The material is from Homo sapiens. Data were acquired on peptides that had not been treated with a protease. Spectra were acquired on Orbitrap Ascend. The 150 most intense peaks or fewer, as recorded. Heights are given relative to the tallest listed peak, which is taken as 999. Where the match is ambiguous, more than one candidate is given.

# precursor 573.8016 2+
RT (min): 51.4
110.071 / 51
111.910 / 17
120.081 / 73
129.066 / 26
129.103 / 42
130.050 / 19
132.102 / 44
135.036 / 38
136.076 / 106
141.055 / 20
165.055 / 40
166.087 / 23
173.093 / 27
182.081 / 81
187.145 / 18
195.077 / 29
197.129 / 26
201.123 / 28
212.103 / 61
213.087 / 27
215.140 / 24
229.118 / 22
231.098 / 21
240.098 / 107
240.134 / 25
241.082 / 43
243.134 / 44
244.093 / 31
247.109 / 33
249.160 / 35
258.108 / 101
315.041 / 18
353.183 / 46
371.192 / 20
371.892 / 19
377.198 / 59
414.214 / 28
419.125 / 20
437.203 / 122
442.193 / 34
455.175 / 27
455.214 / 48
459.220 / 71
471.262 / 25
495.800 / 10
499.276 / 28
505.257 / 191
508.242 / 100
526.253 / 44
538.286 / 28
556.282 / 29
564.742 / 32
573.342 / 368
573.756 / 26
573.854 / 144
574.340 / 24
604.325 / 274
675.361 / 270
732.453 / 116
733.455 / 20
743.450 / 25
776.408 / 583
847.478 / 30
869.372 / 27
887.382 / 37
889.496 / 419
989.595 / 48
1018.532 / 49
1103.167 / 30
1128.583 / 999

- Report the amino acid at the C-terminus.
  Residue: methionine (M).

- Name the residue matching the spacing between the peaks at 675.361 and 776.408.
  A residue mass of 101.048, that of threonine (T), matches the observed gap of 101.047.

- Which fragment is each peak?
  377.198 is y3 +ARM; 505.257 is y4 +Q; 604.325 is y5 +V; 675.361 is y6 +A; 776.408 is y7 +T; 889.496 is y8 +I; 1018.532 is y9 +E; 258.108 is b2 +QE; 371.192 is b3 +I; 499.276 is b9²⁺; 240.098 is b2-H2O; 241.082 is b2-NH3; 353.183 is b3-H2O; 455.214 is b4-NH3; 526.253 is b5-NH3; 173.093 is internal-TA; 187.145 is internal-IT-CO; 197.129 is internal-IT-H2O; 215.140 is internal-IT; 243.134 is internal-EI

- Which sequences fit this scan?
  QEITAVQARM
Confidence in the match: confident
Alternatives: nothing close

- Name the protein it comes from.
  Ribosome-binding protein 1 (RRBP1, Q9P2E9), residues 753 to 762.

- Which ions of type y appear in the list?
  y3, y4, y5, y6, y7, y8 and y9.